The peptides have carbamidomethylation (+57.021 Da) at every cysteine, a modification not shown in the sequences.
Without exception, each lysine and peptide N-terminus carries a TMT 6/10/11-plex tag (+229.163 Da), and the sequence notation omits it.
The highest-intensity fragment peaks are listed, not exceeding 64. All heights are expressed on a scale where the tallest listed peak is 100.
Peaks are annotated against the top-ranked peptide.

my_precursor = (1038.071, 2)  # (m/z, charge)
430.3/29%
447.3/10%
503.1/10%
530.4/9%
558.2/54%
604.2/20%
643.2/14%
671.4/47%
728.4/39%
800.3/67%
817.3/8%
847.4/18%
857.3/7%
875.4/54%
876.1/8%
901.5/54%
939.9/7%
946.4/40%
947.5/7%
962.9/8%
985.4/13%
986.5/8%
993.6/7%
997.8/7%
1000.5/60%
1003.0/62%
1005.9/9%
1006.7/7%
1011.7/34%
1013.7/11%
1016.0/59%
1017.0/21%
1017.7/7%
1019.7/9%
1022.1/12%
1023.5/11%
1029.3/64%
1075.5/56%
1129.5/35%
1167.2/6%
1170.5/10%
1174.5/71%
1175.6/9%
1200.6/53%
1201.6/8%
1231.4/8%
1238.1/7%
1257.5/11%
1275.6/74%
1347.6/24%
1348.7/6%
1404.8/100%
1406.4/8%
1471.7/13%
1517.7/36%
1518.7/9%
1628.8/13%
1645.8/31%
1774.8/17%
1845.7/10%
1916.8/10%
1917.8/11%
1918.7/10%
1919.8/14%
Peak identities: [(503.1, "y5"), (604.2, "y6 +T"), (800.3, "y8 +PV"), (901.5, "y9 +T"), (1000.5, "y10 +V"), (1129.5, "y11 +E"), (1200.6, "y12 +A"), (1347.6, "y13 +F"), (1404.8, "y14 +G"), (1517.7, "y15 +L"), (1645.8, "y16 +Q"), (1774.8, "y17 +E"), (430.3, "b2 +AE"), (558.2, "b3 +Q"), (671.4, "b4 +L"), (728.4, "b5 +G"), (875.4, "b6 +F"), (946.4, "b7 +A"), (1075.5, "b8 +E"), (1174.5, "b9 +V"), (1275.6, "b10 +T"), (1471.7, "b12 +PV"), (1628.8, "y16-NH3"), (857.3, "b6-H2O"), (1257.5, "b10-H2O"), (530.4, "a3"), (643.2, "a4"), (847.4, "a6"), (1029.3, "parent-H2O²⁺"), (947.5, "b7+i"), (1175.6, "b9+i"), (1201.6, "y12+i"), (1348.7, "y13+i"), (1518.7, "y15+i")]
Candidate: AEQLGFAEVTPVTGASLR
Conf.: 0.99
Modified residues: only the fixed ones | Elemental formula: C89[13C]4H152N23[15N]O29 | Calculated mass: 2074.1262 Da | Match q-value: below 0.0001 | Protein: Double-stranded RNA-specific adenosine deaminase (Adar, Q99MU3) | Residues: 748-765 | Neutral mass: 2074.127 Da

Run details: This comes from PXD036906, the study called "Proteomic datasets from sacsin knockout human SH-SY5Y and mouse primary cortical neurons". In terms of species, the sample is from Mus musculus. Protease used: trypsin. MS2 fragmentation method: CID. Expect fragment mass errors of up to 0.5 m/z.